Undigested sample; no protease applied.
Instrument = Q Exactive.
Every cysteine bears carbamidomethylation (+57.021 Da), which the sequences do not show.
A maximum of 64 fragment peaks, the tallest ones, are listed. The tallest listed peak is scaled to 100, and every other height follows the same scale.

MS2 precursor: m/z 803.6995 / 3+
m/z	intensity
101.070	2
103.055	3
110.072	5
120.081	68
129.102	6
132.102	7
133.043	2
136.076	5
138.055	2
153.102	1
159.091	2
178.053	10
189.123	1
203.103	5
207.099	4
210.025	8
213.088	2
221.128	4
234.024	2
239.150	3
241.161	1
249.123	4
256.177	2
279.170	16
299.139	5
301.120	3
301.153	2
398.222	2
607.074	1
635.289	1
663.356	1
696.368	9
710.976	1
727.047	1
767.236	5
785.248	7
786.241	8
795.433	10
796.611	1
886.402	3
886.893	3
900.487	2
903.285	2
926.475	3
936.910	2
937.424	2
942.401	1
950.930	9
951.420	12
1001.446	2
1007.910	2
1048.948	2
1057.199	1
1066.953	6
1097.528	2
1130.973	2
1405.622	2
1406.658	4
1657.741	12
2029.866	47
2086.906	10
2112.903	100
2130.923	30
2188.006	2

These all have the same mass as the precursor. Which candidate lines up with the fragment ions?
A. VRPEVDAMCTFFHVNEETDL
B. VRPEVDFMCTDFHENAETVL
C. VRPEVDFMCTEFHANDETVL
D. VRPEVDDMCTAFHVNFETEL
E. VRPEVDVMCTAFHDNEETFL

Select E (VRPEVDVMCTAFHDNEETFL).

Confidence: very strong, 99%
Interpreted peaks: imm H at 110.072 | imm F at 120.081 | y1 at 132.102 | imm C(cam) at 133.043 | internal-TF-CO at 221.128 | b2-NH3 at 239.150 | internal-TF at 249.123 | b2 at 256.177 | y2 at 279.170 | b7++ at 398.222 | b6 at 696.368 | b7 at 795.433 | b15++ at 886.402 | b8 at 926.475 | b16-NH3++ at 942.401 | b14 at 1657.741 | b17 at 2029.866 | b18-H2O at 2112.903 | b18 at 2130.923